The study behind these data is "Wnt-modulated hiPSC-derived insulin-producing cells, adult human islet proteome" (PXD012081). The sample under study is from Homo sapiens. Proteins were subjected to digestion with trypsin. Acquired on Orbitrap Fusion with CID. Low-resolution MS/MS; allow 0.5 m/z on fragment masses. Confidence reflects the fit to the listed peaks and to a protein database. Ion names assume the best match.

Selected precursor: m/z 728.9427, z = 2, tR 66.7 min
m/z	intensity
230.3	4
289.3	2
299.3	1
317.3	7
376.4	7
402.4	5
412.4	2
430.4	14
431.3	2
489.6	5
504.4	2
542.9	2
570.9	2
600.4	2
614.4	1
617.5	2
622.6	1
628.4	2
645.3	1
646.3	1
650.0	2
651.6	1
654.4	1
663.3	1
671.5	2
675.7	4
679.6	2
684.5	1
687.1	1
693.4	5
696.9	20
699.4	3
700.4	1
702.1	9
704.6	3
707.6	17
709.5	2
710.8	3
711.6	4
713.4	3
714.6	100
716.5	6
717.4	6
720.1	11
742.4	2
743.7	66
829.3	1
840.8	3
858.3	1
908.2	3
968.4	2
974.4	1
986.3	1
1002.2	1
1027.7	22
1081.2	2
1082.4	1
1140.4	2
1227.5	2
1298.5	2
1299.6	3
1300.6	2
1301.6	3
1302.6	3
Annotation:
- 317.3: b1
- 376.4: y1
- 402.4: a2
- 412.4: b2-18
- 430.4: b2
- 431.3: b2 13C
- 489.6: y2
- 628.4: b4
- 714.6: y4
- 720.1: precursor-18^2+
- 743.7: b5
- 1027.7: y7
Interpretation: (+229.16)-SLPTDPQLK(+229.16)
Certainty: very strong, 99%
Other candidates: none
Modifications: a TMT 6/10/11-plex tag on the N-terminus and a TMT 6/10/11-plex tag on K9
Formula: C60[13C]8H115N13[15N]2O19
Calculated mass: 1455.8703 Da
Explained intensity: 61%
Observed mass: 1455.871 Da
Residues whose order the peaks leave open: P3-T4, P6-Q7